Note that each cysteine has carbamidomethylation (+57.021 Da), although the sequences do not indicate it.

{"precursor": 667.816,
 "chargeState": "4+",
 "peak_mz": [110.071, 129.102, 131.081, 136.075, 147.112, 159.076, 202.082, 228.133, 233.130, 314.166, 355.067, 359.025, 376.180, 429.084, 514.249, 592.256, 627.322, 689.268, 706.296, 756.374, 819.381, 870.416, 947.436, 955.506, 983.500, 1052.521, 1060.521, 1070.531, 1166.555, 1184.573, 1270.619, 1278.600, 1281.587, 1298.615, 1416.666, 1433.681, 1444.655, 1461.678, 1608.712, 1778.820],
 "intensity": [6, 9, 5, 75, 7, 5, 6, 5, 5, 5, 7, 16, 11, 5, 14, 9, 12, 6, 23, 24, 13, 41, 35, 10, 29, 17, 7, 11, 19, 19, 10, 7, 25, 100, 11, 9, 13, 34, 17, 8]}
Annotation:
* 147.112 = y1 +K
* 376.180 = y3 +ND
* 592.256 = y5 +SE
* 706.296 = y6 +N
* 819.381 = y7 +I
* 947.436 = y9 +GA
* 1060.521 = y10 +I
* 514.249 = b4
* 756.374 = b6 +LQ[Deamidated]
* 870.416 = b7 +N
* 983.500 = b8 +I
* 1070.531 = b9 +S
* 1184.573 = b10 +N
* 1298.615 = b11 +N
* 1461.678 = b12 +Y
* 1608.712 = b13 +M[Oxidation]
* 1778.820 = b15 +IG
* 129.102 = y1-H2O
* 689.268 = y6-NH3
* 1052.521 = b9-H2O
* 1166.555 = b10-H2O
* 1281.587 = b11-NH3
* 1444.655 = b12-NH3
* 955.506 = a8
* 1270.619 = a11
* 1433.681 = a12
* 202.082 = int SN
* 228.133 = int NI
* 110.071 = H immonium
* 136.075 = Y immonium
Peptide candidates:
  YRGHLQ[Deamidated]NISNNYM[Oxidation]IGAINSENDK	fairly high
  YRGHLQN[Deamidated]ISNNYM[Oxidation]IGAINSENDK	very low
The doubt is over which residue is modified.
Mods: deamidation on Q6 and oxidation on M13; Matched intensity: 89%; Measured neutral mass: 2667.235 Da; Order not fixed by the main ion series: Y1-H4, L5-Q6, S19-E20, N21-D22

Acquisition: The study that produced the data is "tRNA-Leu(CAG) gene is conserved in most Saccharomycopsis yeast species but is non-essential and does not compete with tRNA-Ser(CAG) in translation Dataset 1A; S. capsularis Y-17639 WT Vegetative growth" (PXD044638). Sampled organism(s): Saccharomycopsis capsularis. Peptides were produced with trypsin as the protease. Spectrometer: Q Exactive. Where isotope peaks gave a fragment's charge, it was converted to its singly charged m/z.